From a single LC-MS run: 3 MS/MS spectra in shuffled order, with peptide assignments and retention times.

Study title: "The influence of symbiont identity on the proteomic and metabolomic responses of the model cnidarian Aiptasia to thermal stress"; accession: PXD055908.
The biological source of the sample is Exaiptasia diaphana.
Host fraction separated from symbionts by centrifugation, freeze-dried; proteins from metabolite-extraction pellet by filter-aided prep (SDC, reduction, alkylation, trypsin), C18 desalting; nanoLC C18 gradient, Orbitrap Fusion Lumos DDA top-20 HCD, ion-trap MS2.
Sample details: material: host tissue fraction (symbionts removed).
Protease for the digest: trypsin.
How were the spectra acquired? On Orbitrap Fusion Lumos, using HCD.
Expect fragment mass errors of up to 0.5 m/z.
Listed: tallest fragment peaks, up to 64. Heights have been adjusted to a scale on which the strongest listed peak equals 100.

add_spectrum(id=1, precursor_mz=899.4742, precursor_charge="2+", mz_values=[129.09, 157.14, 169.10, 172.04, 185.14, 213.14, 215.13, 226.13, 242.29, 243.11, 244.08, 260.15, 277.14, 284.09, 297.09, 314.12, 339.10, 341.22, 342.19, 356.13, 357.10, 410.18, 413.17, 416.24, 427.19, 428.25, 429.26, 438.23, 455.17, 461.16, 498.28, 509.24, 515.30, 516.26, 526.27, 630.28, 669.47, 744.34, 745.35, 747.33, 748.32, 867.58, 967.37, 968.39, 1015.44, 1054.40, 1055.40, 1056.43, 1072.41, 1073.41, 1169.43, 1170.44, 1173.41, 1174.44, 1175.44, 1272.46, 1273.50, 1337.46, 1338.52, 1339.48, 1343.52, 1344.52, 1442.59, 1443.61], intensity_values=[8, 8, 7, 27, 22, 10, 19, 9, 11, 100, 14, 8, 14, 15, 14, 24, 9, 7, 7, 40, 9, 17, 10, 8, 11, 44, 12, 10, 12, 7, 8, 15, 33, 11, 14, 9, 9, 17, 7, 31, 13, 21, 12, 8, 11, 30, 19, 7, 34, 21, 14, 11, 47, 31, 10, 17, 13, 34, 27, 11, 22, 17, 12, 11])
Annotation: 260.15 -> y2, 428.25 -> y4, 515.30 -> y5, 630.28 -> y6, 744.34 -> y7, 1015.44 -> y10, 1072.41 -> y11, 1173.41 -> y12, 1272.46 -> y13, 1343.52 -> y14, 1442.59 -> y15, 172.04 -> b2, 243.11 -> b3, 356.13 -> b4, 455.17 -> b5, 526.27 -> b6, 1054.40 -> b12, 129.09 -> y1-18, 314.12 -> y3-17, 410.18 -> y4-18, 226.13 -> b3-17, 339.10 -> b4-17, 438.23 -> b5-17, 509.24 -> b6-17, 215.13 -> a3, 427.19 -> a5, 357.10 -> b4 isotope, 429.26 -> y4 isotope, 516.26 -> y5 isotope, 745.35 -> y7 isotope, 1055.40 -> b12 isotope, 1073.41 -> y11 isotope, 1174.44 -> y12 isotope, 1273.50 -> y13 isotope, 1344.52 -> y14 isotope, 1443.61 -> y15 isotope
What it could be:
#1 NGAIVAVTGDGVNDSPALK	0.99
Eluted at 56.8 min

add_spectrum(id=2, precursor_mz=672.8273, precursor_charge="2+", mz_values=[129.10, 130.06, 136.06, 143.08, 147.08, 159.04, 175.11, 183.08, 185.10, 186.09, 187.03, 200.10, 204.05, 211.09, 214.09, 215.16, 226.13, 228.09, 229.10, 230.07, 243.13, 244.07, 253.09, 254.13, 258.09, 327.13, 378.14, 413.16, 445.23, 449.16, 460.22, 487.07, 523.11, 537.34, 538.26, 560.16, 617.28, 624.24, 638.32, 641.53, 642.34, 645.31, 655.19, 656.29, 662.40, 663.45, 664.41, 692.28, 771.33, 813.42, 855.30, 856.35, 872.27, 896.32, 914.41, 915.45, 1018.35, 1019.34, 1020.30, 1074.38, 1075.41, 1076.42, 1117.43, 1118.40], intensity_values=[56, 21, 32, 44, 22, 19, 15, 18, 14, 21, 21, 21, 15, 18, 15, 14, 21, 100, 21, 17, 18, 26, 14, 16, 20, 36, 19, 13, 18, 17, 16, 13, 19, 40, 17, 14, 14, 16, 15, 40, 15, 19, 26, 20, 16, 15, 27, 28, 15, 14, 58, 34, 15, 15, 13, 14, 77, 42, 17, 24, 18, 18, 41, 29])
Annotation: 147.08 -> y1, 204.05 -> y2, 378.14 -> y4, 449.16 -> y5, 692.28 -> y7, 855.30 -> y8, 1018.35 -> y9, 1117.43 -> y10, 228.09 -> b2, 327.13 -> b3, 896.32 -> b7, 129.10 -> y1-18, 186.09 -> y2-18, 187.03 -> y2-17, 560.16 -> y6-18, 211.09 -> b2-17, 200.10 -> a2, 136.06 -> Y immonium, 856.35 -> y8 isotope, 1019.34 -> y9 isotope, 1118.40 -> y10 isotope
What it could be:
#1 INVYYNEASSGK	0.99
Eluted at 38.0 min

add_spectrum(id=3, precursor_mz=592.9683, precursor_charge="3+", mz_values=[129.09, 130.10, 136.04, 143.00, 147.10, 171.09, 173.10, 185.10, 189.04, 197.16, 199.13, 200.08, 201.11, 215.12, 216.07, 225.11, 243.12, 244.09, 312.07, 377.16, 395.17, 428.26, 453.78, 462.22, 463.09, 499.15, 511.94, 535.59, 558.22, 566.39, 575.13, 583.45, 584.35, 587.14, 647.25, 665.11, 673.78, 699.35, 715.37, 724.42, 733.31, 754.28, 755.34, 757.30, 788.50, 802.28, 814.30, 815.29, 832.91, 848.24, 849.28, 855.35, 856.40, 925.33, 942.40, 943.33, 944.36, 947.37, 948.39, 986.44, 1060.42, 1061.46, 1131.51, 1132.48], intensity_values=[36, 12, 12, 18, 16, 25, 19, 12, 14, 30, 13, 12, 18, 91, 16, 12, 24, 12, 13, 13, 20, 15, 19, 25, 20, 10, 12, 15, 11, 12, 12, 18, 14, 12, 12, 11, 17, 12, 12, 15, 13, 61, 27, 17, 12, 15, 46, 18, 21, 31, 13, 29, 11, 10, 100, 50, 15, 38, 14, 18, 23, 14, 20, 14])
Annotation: 147.10 -> y1, 733.31 -> y6, 848.24 -> y7, 947.37 -> y8, 1060.42 -> y9, 1131.51 -> y10, 566.39 -> y10(2+), 673.78 -> y12(2+), 724.42 -> y13(2+), 201.11 -> b2, 129.09 -> y1-18, 312.07 -> b3-18, 173.10 -> a2, 715.37 -> y13-18(2+) or y6-18, 849.28 -> y7 isotope, 948.39 -> y8 isotope, 1061.46 -> y9 isotope, 1132.48 -> y10 isotope
What it could be:
#1 LSETSQALVDEEEKAK	0.99
Eluted at 40.0 min